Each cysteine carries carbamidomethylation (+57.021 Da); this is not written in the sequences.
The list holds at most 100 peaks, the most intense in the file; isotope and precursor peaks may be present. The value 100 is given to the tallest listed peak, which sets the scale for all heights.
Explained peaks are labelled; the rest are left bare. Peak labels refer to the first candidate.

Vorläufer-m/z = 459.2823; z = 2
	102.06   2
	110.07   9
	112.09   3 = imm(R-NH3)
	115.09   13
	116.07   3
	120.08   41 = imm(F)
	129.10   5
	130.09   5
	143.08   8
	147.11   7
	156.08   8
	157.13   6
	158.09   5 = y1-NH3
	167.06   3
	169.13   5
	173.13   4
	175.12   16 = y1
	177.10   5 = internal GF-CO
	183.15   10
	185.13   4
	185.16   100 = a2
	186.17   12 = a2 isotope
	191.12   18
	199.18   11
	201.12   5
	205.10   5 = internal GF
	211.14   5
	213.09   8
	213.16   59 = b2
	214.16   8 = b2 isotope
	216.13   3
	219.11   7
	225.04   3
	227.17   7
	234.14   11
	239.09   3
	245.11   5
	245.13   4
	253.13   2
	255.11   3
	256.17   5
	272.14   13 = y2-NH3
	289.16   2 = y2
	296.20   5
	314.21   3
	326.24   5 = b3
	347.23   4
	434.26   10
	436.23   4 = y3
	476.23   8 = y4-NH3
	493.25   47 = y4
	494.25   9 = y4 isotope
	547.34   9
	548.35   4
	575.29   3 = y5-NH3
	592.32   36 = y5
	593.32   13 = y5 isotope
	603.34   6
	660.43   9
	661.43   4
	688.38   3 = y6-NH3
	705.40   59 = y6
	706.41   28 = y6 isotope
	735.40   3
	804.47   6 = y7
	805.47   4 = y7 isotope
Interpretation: LVLVGFNR (firm)
Formula: C43H72N12O10
Theoretical neutral mass: 916.5494 Da
Mass error: +0.7 ppm
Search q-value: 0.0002
Protein's organism: Synechococcus elongatus
Residues the ladder does not order: none

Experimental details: This sample is of Synechococcus elongatus PCC 7942 = FACHB-805 origin. The study examines how thylakoid membranes and photosynthetic complexes are formed in the cyanobacterium Synechococcus elongatus PCC 7942. Thylakoid biogenesis was modulated by light: cultures were grown 14 days under growth light or high light, then the high-light culture was moved to low light for 5 days. Thylakoid membrane proteomes were compared across these stages by label-free quantification. Recorded for this sample: strain: PCC 7942; material: isolated thylakoid membranes; genotype: wild type; medium: BG11; treatment: growth light (40 µmol photons m-2 s-1); time: 14 days. The proteins underwent trypsin digestion. Which instrument? Q Exactive.